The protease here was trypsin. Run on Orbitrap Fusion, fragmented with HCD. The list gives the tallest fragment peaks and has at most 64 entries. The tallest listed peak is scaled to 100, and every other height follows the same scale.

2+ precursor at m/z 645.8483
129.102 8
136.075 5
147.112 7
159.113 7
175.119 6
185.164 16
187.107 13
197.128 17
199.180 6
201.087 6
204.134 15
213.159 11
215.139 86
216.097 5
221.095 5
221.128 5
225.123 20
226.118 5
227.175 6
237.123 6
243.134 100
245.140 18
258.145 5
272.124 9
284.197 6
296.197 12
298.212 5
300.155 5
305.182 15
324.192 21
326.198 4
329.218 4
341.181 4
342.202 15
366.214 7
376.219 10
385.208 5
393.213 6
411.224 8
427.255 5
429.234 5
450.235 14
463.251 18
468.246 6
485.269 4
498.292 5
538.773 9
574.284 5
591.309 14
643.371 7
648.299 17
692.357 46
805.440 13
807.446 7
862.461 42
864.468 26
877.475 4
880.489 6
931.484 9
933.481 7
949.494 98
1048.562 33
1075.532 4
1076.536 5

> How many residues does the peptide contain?
13 residues.

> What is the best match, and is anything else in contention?
ELVSGLTQSATGK
Confidence: 99%

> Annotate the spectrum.
ion	m/z
b2	243.134
y10	949.494
a2	215.139
y7	692.357
y9	862.461
y11	1048.562
b3-H2O	324.192
b2-H2O	225.123
y5	463.251
internal LV-CO	185.164
b3	342.202
y2	204.134
y3	305.182
y6	591.309
y2-NH3	187.107
y8	805.440
internal LV	213.159
y4	376.219
y10-H2O	931.484
b4-H2O	411.224
y1-H2O	129.102
y1	147.112
b5-H2O	468.246
internal SGL	258.145
internal QS	216.097
y6-NH3	574.284
b4	429.234

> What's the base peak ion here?
m/z 243.134 represents b2, namely the first 2 residues (EL), charge 1+.

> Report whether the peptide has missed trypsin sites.
No.

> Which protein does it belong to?
Uncharacterized protein YdiZ (ydiZ, P64480), residues 67 to 79.

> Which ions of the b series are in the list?
b2, b3 and b4.